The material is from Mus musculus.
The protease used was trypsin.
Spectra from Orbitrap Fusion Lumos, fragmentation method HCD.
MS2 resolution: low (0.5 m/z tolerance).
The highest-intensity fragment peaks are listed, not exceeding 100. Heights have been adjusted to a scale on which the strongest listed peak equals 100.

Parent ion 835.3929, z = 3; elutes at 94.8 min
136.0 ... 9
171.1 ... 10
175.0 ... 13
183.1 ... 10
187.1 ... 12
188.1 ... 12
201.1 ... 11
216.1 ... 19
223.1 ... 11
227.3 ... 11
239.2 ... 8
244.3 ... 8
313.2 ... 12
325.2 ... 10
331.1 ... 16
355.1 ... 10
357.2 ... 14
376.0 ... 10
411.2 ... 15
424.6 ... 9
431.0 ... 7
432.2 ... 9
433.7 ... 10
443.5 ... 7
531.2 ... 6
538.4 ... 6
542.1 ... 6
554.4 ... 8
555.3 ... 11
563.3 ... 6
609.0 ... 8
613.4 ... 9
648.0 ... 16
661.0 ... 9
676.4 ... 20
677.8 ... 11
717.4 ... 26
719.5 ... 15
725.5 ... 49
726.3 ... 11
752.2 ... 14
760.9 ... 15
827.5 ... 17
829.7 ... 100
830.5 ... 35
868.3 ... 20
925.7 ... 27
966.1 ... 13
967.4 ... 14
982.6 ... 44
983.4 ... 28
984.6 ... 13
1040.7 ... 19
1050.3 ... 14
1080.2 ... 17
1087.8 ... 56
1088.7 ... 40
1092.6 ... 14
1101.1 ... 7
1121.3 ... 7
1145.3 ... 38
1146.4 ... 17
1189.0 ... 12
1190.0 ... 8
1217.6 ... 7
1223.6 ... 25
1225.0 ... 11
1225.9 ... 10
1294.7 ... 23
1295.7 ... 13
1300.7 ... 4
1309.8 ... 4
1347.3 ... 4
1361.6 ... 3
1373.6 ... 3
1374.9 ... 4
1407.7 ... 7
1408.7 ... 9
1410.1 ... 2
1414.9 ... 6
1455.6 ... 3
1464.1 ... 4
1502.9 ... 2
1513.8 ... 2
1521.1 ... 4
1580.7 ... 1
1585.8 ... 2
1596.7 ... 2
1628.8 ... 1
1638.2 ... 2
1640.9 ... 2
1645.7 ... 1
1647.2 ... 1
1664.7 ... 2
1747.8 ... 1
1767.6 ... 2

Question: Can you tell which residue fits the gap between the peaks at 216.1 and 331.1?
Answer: Measured gap 115.0 versus residue mass 115.0: a match to aspartate (D).

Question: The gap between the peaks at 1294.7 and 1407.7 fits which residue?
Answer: The two peaks differ by 113.0; this matches leucine or isoleucine (L/I), residue mass 113.1.

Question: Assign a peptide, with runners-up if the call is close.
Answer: QSDPLNDDVLLAMEDMGLDKER (firm, 99%)

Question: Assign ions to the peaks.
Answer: 175.0 y1 | 432.2 y3 | 717.4 y6 | 424.6 y7++ | 1223.6 y10 | 1294.7 y11 | 648.0 y11++ | 1407.7 y12 | 760.9 y13++ | 925.7 y16++ | 982.6 y17++ | 1087.8 y19++ | 725.5 y19+++ | 1145.3 y20++ | 1189.0 y21++ | 216.1 b2 | 331.1 b3 | 1101.1 b20++ | 830.5 y7-H2O | 313.2 b3-H2O | 411.2 b4-NH3 | 967.4 b9-NH3 | 868.3 y15++ or b8-NH3 | 1092.6 y9 or b20-NH3++ | 829.7 p-H2O+++ | 1295.7 y11 M+1

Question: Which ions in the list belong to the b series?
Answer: b2, b3 and b20.